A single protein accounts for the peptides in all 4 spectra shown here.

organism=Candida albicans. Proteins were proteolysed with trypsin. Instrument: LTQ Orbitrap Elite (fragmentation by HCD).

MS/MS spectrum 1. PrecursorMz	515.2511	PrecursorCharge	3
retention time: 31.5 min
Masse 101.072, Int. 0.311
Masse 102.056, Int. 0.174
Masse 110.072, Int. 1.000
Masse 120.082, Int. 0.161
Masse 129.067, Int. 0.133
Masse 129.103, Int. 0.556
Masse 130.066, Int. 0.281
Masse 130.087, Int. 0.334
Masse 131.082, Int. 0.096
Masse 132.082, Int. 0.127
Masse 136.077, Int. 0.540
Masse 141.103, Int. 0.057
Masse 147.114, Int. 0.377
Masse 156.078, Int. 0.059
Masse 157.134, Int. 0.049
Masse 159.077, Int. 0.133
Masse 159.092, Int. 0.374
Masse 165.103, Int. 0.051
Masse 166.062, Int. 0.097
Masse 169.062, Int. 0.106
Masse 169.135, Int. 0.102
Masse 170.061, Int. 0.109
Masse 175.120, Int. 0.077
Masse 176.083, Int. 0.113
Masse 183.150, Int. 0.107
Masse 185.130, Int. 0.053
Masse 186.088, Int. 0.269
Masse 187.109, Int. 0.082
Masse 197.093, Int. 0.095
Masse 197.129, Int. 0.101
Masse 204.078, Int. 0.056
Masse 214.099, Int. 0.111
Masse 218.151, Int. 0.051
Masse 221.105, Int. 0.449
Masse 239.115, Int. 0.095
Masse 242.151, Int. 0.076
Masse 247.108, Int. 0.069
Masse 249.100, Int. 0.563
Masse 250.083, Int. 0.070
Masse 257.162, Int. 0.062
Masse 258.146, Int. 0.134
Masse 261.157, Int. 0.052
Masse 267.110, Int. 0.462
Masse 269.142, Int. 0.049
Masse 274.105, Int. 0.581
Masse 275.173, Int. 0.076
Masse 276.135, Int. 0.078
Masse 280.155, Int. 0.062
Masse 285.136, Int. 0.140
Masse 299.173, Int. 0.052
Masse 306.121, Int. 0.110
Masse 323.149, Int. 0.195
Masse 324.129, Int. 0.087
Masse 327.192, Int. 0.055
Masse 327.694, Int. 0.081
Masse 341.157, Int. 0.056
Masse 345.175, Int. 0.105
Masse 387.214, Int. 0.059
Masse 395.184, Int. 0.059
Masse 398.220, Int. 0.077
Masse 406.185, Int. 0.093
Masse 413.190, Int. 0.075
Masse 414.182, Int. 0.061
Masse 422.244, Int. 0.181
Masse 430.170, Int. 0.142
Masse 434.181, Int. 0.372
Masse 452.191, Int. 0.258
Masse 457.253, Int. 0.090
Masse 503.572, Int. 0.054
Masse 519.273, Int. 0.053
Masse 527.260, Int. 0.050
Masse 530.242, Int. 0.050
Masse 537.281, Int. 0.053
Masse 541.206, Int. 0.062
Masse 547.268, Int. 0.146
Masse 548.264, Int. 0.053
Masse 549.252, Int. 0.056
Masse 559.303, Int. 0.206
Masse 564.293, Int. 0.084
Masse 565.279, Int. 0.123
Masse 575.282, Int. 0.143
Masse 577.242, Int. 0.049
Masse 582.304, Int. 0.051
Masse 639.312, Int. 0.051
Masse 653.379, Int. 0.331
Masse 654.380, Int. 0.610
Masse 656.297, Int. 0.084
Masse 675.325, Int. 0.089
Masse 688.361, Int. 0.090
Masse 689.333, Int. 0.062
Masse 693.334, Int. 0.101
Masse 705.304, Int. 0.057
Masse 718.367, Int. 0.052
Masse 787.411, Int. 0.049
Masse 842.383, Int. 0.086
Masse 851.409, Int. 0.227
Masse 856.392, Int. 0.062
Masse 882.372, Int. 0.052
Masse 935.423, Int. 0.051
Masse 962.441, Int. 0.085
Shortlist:
1. EHGQLQYEHFQK (0.99)
Labelled peaks:
y1+: 147.114
y2+: 275.173
y3+: 422.244
y4+: 559.303
y4++: 280.155
y6+: 851.409
b2+: 267.110
b3+: 324.129
b4+: 452.191
b5+: 565.279
b6+: 693.334
b7+: 856.392
y1-H2O+: 129.103
y1-NH3+: 130.087
y2-H2O+: 257.162
y2-NH3+: 258.146
y7-NH3+: 962.441
b2-H2O+: 249.100
b3-H2O+: 306.121
b4-H2O+: 434.181
b5-H2O+: 547.268
b6-H2O+: 675.325
a1+: 102.056
a2+: 239.115
a5+: 537.281
int GQ: 186.088
int QL: 242.151
int FQ: 276.135
int HF: 285.136
int GQL: 299.173
int HGQ: 323.149
int EHF: 414.182
int YEHF: 577.242
immonium Q: 101.072
immonium H: 110.072
immonium F: 120.082
immonium Y: 136.077

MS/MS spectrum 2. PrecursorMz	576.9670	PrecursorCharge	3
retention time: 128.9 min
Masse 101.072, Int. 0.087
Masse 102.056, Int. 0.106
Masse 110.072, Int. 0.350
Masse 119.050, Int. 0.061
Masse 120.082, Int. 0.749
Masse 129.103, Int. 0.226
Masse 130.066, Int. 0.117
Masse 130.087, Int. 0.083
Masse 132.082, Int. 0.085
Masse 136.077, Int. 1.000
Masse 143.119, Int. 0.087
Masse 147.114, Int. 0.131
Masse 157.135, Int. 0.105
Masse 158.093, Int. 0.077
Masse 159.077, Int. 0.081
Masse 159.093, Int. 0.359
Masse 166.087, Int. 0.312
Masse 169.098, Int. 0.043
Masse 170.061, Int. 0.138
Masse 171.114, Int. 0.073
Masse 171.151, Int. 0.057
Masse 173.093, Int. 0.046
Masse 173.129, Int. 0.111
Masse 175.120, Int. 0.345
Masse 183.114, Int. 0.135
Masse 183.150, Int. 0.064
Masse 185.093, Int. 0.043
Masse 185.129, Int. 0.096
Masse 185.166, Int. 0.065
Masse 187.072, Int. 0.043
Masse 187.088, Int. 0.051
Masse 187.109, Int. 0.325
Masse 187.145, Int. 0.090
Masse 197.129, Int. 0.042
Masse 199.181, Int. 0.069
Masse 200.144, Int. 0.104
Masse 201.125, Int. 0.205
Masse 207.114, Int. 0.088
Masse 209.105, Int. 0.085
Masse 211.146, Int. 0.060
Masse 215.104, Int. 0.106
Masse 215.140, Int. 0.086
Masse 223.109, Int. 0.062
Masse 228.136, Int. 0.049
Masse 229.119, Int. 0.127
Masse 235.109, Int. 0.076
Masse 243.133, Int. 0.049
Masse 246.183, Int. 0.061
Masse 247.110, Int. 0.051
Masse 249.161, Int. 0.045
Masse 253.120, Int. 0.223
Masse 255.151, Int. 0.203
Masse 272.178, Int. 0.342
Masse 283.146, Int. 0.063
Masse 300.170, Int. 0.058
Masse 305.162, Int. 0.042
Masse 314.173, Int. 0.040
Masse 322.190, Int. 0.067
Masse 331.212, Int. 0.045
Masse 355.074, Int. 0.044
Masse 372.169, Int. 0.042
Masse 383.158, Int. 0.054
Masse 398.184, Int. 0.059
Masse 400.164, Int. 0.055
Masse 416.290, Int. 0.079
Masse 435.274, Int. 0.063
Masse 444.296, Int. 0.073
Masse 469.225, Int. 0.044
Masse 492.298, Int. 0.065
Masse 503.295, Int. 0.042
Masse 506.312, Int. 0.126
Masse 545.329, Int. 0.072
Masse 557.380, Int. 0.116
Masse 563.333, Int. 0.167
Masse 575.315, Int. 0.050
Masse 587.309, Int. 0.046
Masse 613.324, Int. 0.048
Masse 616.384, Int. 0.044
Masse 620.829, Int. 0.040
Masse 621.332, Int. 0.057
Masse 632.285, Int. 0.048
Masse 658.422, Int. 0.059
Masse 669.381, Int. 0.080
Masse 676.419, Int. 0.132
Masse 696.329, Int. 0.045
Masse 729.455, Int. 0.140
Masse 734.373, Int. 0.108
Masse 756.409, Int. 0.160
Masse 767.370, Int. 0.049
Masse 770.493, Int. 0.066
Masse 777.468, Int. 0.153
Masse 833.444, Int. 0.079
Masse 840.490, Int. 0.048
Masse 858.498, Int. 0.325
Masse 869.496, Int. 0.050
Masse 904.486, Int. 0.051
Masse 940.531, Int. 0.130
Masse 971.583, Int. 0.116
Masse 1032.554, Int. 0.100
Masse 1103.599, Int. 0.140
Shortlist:
1. LDPYHAYISYALFR (0.99)
Labelled peaks:
y1+: 175.120
y2+: 322.190
y3+: 435.274
y4+: 506.312
y5+: 669.381
y6+: 756.409
y7+: 869.496
y8+: 1032.554
y9+: 1103.599
y10++: 620.829
b2+: 229.119
y1-NH3+: 158.093
y2-NH3+: 305.162
a2+: 201.125
int YHA: 372.169
int PYH: 398.184
int PYHA: 469.225
int PYHAY: 632.285
immonium H: 110.072
immonium F: 120.082
immonium Y: 136.077
y10++ isotope: 621.332

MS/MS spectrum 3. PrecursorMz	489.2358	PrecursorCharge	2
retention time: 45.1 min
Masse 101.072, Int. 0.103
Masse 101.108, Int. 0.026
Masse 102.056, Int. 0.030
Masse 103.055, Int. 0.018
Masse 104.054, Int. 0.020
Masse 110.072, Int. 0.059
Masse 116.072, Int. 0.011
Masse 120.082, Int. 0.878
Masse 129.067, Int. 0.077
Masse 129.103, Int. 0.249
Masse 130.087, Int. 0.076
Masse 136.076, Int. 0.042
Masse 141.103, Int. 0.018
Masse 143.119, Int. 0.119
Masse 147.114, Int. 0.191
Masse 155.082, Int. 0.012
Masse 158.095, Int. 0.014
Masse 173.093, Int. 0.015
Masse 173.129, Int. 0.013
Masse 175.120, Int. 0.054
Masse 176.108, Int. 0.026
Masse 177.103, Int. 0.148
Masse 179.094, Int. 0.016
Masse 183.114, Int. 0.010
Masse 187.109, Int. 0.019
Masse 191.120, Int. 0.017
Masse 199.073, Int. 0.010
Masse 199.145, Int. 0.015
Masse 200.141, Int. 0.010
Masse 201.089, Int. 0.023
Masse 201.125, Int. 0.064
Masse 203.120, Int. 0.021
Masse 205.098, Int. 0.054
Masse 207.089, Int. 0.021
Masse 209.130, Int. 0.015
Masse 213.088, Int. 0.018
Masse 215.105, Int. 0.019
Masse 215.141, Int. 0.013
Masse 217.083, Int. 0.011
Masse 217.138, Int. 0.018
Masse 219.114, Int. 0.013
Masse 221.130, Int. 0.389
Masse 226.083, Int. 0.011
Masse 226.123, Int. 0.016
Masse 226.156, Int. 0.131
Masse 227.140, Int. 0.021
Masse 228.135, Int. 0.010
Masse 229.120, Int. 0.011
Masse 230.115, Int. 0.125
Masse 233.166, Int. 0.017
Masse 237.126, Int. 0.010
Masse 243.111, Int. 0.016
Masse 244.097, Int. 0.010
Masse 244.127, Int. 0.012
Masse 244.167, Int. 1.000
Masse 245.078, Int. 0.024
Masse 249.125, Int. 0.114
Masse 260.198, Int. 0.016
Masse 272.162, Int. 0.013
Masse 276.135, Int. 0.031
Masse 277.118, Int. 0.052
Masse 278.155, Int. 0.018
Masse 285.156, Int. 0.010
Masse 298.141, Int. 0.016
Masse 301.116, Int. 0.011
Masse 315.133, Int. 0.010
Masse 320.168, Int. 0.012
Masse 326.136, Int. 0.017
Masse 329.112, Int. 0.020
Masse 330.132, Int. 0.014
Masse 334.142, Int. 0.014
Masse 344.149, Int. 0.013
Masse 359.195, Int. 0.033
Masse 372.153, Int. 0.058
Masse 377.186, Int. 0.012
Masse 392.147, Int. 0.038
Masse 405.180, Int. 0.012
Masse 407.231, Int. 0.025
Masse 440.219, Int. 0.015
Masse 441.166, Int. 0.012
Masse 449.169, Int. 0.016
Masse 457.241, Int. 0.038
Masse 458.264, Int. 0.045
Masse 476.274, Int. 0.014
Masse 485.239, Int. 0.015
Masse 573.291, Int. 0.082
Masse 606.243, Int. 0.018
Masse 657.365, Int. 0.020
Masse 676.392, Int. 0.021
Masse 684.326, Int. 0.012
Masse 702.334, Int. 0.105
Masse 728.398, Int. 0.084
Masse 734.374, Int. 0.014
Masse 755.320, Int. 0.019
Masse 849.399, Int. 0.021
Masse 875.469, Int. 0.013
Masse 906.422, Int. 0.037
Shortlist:
1. AGFEDVDPK (0.99)
Labelled peaks:
y1+: 147.114
y2+: 244.167
y3+: 359.195
y4+: 458.264
y5+: 573.291
y6+: 702.334
y7+: 849.399
y8+: 906.422
b2+: 129.067
b3+: 276.135
b4+: 405.180
y1-H2O+: 129.103
y1-NH3+: 130.087
y2-H2O+: 226.156
y2-NH3+: 227.140
y6-H2O+: 684.326
a2+: 101.072
a4+: 377.186
int GF-CO: 177.103
int DV-CO: 187.109
int GF: 205.098
int DP: 213.088
int DV: 215.105
int ED-CO: 217.083
int ED: 245.078
int FE-CO: 249.125
int FE: 277.118
int EDV-H2O: 326.136
int DVD: 330.132
int GFE: 334.142
int EDV: 344.149
int FED: 392.147
int GFED: 449.169
immonium K: 101.108
immonium E: 102.056
immonium F: 120.082

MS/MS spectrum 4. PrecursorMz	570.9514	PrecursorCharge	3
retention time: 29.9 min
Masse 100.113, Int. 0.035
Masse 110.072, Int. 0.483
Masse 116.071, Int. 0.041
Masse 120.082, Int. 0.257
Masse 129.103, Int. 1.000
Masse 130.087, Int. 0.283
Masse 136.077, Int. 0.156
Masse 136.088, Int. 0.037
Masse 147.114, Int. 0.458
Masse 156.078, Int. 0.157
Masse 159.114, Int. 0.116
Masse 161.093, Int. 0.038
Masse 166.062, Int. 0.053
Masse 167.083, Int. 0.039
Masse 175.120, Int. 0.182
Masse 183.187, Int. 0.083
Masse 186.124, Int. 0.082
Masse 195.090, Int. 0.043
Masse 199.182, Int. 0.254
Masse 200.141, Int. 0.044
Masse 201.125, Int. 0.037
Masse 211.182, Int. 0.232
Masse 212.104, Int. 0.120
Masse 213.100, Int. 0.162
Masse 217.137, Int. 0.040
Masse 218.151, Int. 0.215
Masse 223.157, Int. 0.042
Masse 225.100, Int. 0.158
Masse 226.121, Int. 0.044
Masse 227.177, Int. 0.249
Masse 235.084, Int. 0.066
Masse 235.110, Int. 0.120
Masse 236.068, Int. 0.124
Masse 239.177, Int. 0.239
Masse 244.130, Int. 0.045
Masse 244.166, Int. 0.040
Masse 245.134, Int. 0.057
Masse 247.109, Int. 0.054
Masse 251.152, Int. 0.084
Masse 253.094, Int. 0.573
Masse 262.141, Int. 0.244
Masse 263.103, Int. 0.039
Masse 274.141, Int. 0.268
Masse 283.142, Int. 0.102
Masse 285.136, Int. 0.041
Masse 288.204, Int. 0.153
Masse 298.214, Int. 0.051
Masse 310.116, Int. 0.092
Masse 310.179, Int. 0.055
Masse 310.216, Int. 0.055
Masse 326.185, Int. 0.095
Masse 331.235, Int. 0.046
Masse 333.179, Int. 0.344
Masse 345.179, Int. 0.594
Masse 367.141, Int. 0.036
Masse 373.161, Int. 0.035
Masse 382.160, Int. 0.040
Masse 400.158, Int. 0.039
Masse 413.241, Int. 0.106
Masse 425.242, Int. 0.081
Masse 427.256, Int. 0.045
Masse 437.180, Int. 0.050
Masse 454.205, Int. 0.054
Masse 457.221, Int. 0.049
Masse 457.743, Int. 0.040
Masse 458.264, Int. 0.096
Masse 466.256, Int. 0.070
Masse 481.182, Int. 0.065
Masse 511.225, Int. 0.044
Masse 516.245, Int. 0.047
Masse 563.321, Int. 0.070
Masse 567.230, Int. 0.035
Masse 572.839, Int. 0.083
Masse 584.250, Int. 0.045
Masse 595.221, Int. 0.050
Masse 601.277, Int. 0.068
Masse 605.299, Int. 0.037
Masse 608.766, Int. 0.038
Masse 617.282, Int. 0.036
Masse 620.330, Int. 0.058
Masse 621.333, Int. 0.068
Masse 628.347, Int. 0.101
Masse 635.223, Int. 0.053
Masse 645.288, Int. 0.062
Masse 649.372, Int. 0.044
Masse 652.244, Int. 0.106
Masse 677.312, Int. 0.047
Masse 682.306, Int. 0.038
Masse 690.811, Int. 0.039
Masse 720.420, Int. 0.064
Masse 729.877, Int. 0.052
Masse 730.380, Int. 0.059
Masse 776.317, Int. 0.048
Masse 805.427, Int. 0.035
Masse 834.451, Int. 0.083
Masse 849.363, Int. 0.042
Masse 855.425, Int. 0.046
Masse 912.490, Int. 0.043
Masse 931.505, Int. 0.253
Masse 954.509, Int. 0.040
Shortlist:
1. DHGGNNGKPNAGNFIAK (0.99)
Labelled peaks:
y1+: 147.114
y2+: 218.151
y3+: 331.235
y6+: 649.372
y8+: 834.451
y9+: 931.505
y9++: 466.256
y15++: 729.877
b2+: 253.094
b3+: 310.116
b4+: 367.141
b5+: 481.182
b6+: 595.221
b7+: 652.244
b14++: 690.811
y1-H2O+: 129.103
y1-NH3+: 130.087
y2-H2O+: 200.141
y2-NH3+: 201.125
y9-NH3++: 457.743
b2-H2O+: 235.084
b7-NH3+: 635.223
b8-NH3++: 382.160
b13-NH3++: 608.766
a2+: 225.100
a6+: 567.230
int PNA: 283.142
int PNAGN: 454.205
int PNAGNF: 601.277
immonium H: 110.072
immonium F: 120.082
y15++ isotope: 730.380

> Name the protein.
Mitochondrial import inner membrane translocase subunit TIM50 (TIM50, Q59W44).

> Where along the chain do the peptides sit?
AGFEDVDPK (66-74), LDPYHAYISYALFR (248-261), DHGGNNGKPNAGNFIAK (365-381), EHGQLQYEHFQK (399-410).

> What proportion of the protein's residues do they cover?
Out of 469 residues, 52; that is 11%.